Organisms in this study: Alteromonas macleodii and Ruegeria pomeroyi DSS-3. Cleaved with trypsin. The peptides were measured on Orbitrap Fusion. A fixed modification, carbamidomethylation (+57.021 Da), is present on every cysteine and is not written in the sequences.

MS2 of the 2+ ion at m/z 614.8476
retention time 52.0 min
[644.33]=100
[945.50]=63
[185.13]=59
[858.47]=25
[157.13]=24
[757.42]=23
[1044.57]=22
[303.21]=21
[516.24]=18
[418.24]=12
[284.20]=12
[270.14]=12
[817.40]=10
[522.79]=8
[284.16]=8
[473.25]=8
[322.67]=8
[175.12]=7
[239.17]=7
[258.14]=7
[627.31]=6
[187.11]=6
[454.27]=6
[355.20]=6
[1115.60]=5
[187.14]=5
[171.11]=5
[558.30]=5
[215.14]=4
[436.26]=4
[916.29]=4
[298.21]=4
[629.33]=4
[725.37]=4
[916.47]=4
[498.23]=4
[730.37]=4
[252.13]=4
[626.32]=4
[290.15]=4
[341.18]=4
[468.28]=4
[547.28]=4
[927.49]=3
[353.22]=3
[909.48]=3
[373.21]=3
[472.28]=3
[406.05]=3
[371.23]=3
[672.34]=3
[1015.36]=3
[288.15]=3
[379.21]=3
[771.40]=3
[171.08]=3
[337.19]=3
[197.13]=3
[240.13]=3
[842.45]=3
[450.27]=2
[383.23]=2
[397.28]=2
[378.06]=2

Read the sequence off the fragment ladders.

Neutral precursor mass: 1227.681 Da, from m/z 614.8476 at charge 2+.

Beginning at water plus a proton (19.018), read the y ions from the C-terminus:
y2 303.21: +284.19 = a gap that may be K + R (this step gives no order)
y3 418.24: +115.03 = D
y4 547.28: +129.04 = E
y5 644.33: +97.05 = P
y6 757.42: +113.09 = L/I
y7 858.47: +101.05 = T
y8 945.50: +87.03 = S
y9 1044.57: +99.07 = V
y10 1115.60: +71.03 = A
From: last y ion; to: whole peptide (MH+); difference: 113.09 = L/I

The b ladder begins at 1.007 (a proton) and is read from the N-terminus:
b2 185.13: +184.12 = a gap that may be A + L/I (this step gives no order)
b3 284.20: +99.07 = V
b4 371.23: +87.03 = S
b5 472.28: +101.05 = T

Sequence with mass gaps: LAVSTLPED<284.19>. Read L as L or I.

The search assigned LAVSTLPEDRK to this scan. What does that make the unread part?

RK accounts for the 284.19 gap (calc. 284.196).
The peptide's calculated mass is 1227.682 Da.

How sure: 0.99
Identified fragments: 303.21 = y2, 418.24 = y3, 547.28 = y4, 644.33 = y5, 322.67 = y5 2+, 757.42 = y6, 379.21 = y6 2+, 858.47 = y7, 945.50 = y8, 473.25 = y8 2+, 1044.57 = y9, 522.79 = y9 2+, 1115.60 = y10, 558.30 = y10 2+, 185.13 = b2, 284.20 = b3, 371.23 = b4, 472.28 = b5, 626.32 = y5-H2O, 627.31 = y5-NH3, 927.49 = y8-H2O, 353.22 = b4-H2O, 454.27 = b5-H2O, 157.13 = a2, 171.11 = internal AV, 187.11 = internal VS, 187.14 = internal TL-CO, 197.13 = internal TL-H2O, 215.14 = internal TL, 240.13 = internal AVS-H2O, 258.14 = internal AVS, 270.14 = internal VST-H2O, 288.15 = internal VST, 498.23 = internal PEDR